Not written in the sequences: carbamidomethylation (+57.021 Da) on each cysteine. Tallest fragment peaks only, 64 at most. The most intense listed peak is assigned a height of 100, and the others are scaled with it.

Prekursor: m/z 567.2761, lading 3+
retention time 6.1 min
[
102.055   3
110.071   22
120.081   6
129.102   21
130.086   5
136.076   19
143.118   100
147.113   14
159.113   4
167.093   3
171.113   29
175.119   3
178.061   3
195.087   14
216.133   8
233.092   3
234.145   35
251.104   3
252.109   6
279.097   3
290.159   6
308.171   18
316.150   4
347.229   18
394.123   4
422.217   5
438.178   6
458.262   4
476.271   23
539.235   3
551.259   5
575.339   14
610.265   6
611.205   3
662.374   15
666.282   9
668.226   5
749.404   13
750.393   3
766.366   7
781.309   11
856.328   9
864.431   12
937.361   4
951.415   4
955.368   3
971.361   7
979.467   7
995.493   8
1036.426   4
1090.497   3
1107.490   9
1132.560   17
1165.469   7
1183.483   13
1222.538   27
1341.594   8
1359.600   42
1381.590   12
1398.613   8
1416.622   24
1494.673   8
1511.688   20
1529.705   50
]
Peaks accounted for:
ion	m/z
y1	147.113
y2	234.145
y3	347.229
y4	476.271
y5	575.339
y6	662.374
y7	749.404
y8	864.431
y11	1222.538
y12	1359.600
y13	1416.622
y14	1529.705
b2	171.113
b9	951.415
y1-H2O	129.102
y1-NH3	130.086
y2-H2O	216.133
y4-H2O	458.262
y10-H2O	1090.497
y12-H2O	1341.594
y13-H2O	1398.613
y14-H2O	1511.688
a2	143.118
internal-GH-CO	167.093
internal-GH	195.087
internal-HN	252.109
internal-LGH	308.171
internal-SVE	316.150
internal-LGHN	422.217
Imm-E	102.055
Imm-H	110.071
ID: AVLGHNEDDSSVEISK (99%)
Monoisotopic mass: 1698.8061 Da | Matched intensity: 72% | Bond coverage: 12 of 15 | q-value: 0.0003

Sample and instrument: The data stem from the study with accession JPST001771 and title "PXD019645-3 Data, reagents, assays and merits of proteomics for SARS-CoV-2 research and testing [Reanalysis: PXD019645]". Sample details: material: cells. The proteins had been digested by trypsin. Mass spectrometer: Orbitrap Fusion Lumos.